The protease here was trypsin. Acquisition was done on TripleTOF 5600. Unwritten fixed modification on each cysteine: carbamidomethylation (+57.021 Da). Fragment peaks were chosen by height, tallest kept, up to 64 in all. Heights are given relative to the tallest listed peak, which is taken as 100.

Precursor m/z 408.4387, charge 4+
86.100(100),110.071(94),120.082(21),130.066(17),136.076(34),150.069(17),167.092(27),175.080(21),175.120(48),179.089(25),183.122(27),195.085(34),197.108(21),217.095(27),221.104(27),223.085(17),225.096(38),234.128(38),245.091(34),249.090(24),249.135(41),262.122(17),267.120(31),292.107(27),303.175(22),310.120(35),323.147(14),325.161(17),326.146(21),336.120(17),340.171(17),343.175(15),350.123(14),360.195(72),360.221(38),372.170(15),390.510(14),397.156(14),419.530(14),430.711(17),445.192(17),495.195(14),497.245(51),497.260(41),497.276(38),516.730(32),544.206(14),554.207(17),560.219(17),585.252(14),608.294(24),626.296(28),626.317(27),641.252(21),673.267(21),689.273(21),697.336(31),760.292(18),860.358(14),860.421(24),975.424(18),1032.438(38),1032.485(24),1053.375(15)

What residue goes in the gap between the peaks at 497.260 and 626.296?
The observed gap, 129.036, agrees with the residue mass of glutamate (E), 129.043.

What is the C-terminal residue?
Arginine, symbol R.

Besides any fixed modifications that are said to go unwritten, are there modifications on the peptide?
Modifications to report: none.

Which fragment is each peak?
- 175.120: y1
- 303.175: y2
- 360.195: y3
- 497.260: y4
- 249.135: y4++
- 626.296: y5
- 697.336: y6
- 430.711: y7++
- 975.424: y8
- 1032.438: y9
- 516.730: y9++
- 585.252: y10++
- 390.510: y10+++
- 343.175: y3-NH3
- 608.294: y5-H2O
- 340.171: y6-H2O++
- 323.147: int(HGQ)
- 336.120: int(GDY)
- 110.071: imm. H
- 120.082: imm. F
- 136.076: imm. Y

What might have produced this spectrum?
LNFSHGDYAEHGQR - 0.99

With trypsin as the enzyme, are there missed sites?
No missed sites.

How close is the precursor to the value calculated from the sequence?
Expected m/z 408.4394; deviation -1.7 ppm.

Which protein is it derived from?
Pyruvate kinase I (pykF, P0AD62), residues 33 to 46.